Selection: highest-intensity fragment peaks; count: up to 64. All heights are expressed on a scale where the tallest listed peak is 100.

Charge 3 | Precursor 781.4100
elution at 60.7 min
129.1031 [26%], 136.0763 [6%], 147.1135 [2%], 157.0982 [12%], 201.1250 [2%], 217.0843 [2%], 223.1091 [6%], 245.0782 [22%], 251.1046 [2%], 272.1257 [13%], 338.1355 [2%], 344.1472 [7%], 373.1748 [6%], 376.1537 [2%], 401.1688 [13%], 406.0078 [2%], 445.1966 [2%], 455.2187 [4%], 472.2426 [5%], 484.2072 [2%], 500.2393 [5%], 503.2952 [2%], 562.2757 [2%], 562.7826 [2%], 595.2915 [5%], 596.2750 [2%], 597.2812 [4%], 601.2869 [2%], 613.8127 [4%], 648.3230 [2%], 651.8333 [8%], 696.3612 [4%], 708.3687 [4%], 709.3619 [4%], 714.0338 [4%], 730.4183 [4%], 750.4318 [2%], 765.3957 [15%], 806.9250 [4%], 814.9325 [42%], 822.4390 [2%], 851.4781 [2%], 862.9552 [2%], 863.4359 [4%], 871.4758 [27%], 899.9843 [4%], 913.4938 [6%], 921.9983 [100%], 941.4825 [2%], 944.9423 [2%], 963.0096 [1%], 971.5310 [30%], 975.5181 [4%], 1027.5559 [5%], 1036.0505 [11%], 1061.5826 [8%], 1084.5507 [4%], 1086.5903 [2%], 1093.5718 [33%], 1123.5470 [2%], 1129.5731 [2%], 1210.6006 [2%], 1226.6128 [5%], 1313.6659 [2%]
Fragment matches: 595.2915 y10++; 651.8333 y11++; 708.3687 y12++; 765.3957 y13++; 814.9325 y14++; 871.4758 y15++; 921.9983 y16++; 971.5310 y17++; 1036.0505 y18++; 1093.5718 y19++; 157.0982 b2+; 272.1257 b3+; 401.1688 b4+; 500.2393 b5+; 601.2869 b6+; 963.0096 b18++; 245.0782 y2-NH3+; 862.9552 y15-NH3++; 913.4938 y16-NH3++; 696.3612 b7-H2O+; 129.1031 a2+; 373.1748 a4+; 472.2426 a5+; 201.1250 internal-VT; 344.1472 internal-VDE; 445.1966 internal-DEVT
Ranking:
- GVDEVTIVNILTNRSNAQRQD	confident, 99%
Calculated monoisotopic mass: 2341.1986 Da | Intensity explained: 78% | Protein: Annexin A2 (ANXA2, P07355) | Location: 50-70 | Species: Homo sapiens | Observed mass: 2341.208 Da | Residues the ladder does not order: G1-V2, T12-Q18, R19-D21

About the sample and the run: Sample species: Homo sapiens. Fragmented by HCD.